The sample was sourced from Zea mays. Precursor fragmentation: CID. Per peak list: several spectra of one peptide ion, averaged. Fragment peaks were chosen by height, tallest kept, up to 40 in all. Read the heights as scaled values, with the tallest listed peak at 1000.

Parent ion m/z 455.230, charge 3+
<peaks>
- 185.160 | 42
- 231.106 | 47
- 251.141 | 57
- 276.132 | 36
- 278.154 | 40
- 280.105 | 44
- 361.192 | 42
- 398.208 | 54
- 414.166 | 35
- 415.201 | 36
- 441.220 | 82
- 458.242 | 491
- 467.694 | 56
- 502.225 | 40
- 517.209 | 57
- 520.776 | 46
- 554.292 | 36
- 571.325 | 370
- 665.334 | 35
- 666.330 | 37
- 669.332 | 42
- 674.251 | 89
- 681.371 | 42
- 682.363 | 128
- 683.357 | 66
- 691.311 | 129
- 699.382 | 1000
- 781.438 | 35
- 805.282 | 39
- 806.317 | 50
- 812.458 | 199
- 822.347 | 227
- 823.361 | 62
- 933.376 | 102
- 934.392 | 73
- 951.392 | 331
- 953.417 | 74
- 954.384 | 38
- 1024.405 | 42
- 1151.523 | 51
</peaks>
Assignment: IVSIEMFEHMK
P(correct): 99%
Also possible: n/a
Matched intensity: 26%; Order not fixed by the main ion series: I1-V2, S3-I4, F7-E8, M10-K11
Assigned peaks: 185.160 = a2 | 278.154 = y2 | 414.166 = FEH internal | 415.201 = y3 | 467.694 = y7-NH3^2 | 691.311 = y5 | 822.347 = y6 | 823.361 = y6 isotope | 933.376 = y7-H2O | 934.392 = y7-NH3 | 951.392 = y7 | 1151.523 = y9